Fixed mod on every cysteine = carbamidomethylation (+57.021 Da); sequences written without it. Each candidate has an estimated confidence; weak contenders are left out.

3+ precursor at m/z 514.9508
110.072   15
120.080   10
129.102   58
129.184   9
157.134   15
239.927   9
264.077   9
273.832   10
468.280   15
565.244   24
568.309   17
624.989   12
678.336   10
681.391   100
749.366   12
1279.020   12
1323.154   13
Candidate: GGVKPEIIAIDSESK
Est. probability: 0.90
Other possibilities: -
Mods: none
Theoretical neutral mass: 1541.8301 Da
Precursor mass error: +0.3 ppm
Intensity explained: 68%
Bonds covered: 5 of 14
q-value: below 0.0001
Peak assignments:
110.072   15 [unassigned]
120.080   10 [unassigned]
129.102   58 [y1-18]
129.184   9 [unassigned]
157.134   15 [unassigned]
239.927   9 [unassigned]
264.077   9 [unassigned]
273.832   10 [unassigned]
468.280   15 [KPEI internal]
565.244   24 [y5]
568.309   17 [b6]
624.989   12 [unassigned]
678.336   10 [y6]
681.391   100 [b7]
749.366   12 [y7]
1279.020   12 [unassigned]
1323.154   13 [unassigned]

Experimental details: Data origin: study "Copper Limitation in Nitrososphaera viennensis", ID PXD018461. Sample species: Nitrososphaera viennensis EN76. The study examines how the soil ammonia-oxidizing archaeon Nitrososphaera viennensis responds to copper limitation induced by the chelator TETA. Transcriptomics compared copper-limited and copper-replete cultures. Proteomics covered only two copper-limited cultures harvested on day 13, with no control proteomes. Conditions of this sample: strain: EN76; material: cells; treatment: copper limitation (TETA chelator); time: 13 days; extract: TRIzol protein extract. The enzyme used for digestion was trypsin. Acquired on Q Exactive Plus. Charge deconvolution was applied to those fragments whose charge was readable.